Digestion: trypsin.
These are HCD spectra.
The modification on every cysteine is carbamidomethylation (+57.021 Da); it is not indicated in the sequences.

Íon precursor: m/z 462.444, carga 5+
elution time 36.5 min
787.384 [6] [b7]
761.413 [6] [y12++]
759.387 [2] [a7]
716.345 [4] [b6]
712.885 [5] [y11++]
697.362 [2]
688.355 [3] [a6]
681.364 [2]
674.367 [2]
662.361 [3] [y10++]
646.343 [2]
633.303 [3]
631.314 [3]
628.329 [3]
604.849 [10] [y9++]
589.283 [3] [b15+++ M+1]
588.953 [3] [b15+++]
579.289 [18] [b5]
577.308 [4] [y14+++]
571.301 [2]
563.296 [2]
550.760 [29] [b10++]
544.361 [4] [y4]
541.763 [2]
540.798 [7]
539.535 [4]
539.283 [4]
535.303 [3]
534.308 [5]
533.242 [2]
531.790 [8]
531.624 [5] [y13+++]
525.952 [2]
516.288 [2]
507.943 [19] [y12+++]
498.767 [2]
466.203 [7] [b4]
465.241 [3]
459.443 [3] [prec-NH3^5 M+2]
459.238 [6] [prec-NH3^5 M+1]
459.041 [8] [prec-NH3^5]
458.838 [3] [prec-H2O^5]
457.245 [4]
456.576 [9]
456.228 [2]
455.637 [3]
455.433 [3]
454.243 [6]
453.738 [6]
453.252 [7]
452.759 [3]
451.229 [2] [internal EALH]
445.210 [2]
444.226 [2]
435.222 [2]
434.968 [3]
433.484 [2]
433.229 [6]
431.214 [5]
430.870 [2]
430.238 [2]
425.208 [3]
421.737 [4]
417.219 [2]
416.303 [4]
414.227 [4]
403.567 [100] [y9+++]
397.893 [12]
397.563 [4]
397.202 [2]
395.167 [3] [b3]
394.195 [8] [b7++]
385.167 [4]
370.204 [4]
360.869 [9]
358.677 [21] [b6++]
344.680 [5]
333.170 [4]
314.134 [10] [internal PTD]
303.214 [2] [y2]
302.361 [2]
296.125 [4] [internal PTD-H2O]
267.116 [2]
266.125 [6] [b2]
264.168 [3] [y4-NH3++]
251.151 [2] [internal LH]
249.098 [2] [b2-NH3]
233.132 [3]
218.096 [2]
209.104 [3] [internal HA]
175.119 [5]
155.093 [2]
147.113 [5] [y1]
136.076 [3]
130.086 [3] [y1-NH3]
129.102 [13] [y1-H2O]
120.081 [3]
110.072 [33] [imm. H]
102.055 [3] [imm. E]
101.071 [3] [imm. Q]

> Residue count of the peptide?
It has 19 residues.

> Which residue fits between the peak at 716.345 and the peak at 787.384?
Here the gap is 71.039, a match for alanine (A) with its residue mass of 71.037.

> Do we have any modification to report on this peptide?
No, nothing to report.

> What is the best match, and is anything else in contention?
* HQEALHAPTDHRELEQLRK, probability 99%

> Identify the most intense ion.
That peak, m/z 403.567, is y9+++: the last 9 residues (HRELEQLRK), charge 3+.

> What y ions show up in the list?
y1, y2, y4, y9, y10, y11, y12, y13 and y14.

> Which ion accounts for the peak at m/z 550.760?
Ion: b10++. m/z: 550.760. Corresponds to the first 10 residues (HQEALHAPTD), charge 2+.